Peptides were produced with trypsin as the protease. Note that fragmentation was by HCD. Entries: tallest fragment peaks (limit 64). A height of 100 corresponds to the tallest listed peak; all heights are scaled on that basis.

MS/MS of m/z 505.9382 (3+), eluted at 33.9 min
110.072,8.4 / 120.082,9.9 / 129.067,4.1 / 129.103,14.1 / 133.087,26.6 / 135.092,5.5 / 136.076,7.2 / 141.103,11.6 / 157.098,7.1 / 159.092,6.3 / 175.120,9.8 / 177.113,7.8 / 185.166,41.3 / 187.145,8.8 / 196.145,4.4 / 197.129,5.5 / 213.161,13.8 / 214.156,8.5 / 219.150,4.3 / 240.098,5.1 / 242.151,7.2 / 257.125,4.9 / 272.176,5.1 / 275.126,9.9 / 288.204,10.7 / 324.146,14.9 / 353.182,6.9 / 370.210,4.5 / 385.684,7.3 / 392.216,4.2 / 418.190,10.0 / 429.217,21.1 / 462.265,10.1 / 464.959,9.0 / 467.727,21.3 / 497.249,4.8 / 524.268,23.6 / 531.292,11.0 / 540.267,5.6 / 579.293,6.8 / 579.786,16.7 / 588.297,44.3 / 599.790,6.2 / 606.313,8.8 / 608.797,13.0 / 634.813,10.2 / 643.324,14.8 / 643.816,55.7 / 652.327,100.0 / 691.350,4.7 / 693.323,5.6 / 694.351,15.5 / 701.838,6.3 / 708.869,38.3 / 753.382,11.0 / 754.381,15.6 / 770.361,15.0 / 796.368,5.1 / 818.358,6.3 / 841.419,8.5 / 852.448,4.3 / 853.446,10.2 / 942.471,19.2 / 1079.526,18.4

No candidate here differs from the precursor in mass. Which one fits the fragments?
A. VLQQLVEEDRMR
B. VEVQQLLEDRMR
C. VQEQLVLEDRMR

A, which is VLQQLVEEDRMR.

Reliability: very strong, 99%
Identified fragments: y1 = 175.120, y3 = 462.265, y6++ = 418.190, y7++ = 467.727, y8++ = 524.268, y9++ = 588.297, y10++ = 652.327, y11++ = 708.869, b2 = 213.161, y9-H2O++ = 579.293, y9-NH3++ = 579.786, y10-H2O++ = 643.324, y10-NH3++ = 643.816, a2 = 185.166, LQ-CO internal = 214.156, LQ internal = 242.151, QQ internal = 257.125, LQQ internal = 370.210